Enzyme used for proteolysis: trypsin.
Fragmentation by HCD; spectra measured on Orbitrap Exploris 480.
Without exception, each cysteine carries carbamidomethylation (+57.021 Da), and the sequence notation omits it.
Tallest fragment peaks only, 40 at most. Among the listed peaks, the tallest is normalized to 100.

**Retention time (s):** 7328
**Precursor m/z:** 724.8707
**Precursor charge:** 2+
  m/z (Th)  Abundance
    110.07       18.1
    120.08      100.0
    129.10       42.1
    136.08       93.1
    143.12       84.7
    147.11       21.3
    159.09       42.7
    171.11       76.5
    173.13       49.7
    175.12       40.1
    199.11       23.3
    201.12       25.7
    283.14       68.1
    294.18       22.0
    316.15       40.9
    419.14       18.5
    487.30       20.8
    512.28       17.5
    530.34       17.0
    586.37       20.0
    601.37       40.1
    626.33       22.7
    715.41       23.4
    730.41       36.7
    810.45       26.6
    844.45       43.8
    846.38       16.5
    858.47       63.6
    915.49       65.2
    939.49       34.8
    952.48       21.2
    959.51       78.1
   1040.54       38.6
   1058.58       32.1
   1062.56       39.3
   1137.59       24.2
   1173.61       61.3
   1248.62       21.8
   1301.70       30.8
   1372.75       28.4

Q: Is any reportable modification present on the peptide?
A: No modification to report.

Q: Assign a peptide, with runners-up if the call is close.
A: SLDAFAEEVGAALR (prob. 99%)

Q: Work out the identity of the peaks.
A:
120.08  Imm-F
915.49  y9+
173.13  a2+
844.45  y8+
316.15  b3+
175.12  y1+
1062.56  y10+
201.12  b2+
715.41  y7+
1248.62  y12+
487.30  y5+
586.37  y6+
Apparently also in the isolation window: GLVSSDELAKDVTGAEALLER, 3+, precursor 725.05. Ions: b2+ 171.11, y5+ 601.37, y6+ 730.41, y8+ 858.47, y9+ 959.51, y10+ 1058.58, y11+ 1173.61, y12+ 1301.70, y13+ 1372.75